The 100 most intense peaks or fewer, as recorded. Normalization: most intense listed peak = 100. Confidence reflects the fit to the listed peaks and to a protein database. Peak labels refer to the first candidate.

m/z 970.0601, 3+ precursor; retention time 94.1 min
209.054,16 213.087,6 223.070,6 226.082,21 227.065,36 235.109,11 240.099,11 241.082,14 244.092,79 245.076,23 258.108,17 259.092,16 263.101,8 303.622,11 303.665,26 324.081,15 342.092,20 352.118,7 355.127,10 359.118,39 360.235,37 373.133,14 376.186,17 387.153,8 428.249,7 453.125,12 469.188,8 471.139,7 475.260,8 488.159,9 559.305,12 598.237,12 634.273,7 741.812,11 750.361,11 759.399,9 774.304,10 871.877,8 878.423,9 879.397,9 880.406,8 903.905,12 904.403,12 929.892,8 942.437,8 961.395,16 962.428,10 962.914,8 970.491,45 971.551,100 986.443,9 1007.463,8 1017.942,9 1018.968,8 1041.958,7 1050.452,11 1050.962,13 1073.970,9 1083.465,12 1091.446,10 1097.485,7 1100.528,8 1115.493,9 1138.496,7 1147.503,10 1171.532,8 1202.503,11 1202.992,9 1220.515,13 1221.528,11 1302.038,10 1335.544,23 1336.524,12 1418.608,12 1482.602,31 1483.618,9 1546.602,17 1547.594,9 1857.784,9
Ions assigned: b2-H2O 226.08; b2-NH3 227.07; b2 244.09; b3-NH3 342.09; int(QDE-H2O) 355.13; b3 359.12; y3 360.24; int(QDE) 373.13; int(LDF) 376.19; int(EQE) 387.15; b4-NH3 471.14; y4 475.26; b4 488.16; y6 750.36; y7 879.40; y7 isotope 880.41; y14++ 903.91; y14++ isotope 904.40; y15++ 961.40; y8-CH4SO 962.43; y16++ 1017.94; y17-NH3++ 1073.97; y19-NH3++ 1202.50; y10-CH4SO 1220.52; y10-CH4SO isotope 1221.53; y11-CH4SO 1335.54; y12 1546.60; y12 isotope 1547.59; y15-CH4SO 1857.78
Rank 1: DQDEQEELDFLFDEEM(ox)EQM(ox)DGRK (0.99)
PTMs: oxidation on M16 and oxidation on M19 | Molecular formula: C119H178N30O51S2 | Precursor error: -3.9 ppm | Explained intensity: 43% | Bonds covered: 11 of 22 | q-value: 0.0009 | From protein: La-related protein 1 (LARP1, Q6PKG0) | Residues: 598-620 | Organism: Homo sapiens | Neutral mass: 2907.158 Da

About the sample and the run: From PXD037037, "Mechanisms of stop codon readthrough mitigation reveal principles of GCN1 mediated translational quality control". Organisms in this study: Caenorhabditis elegans and Homo sapiens. Enzyme: trypsin. Recorded with HCD fragmentation (instrument: Q Exactive HF).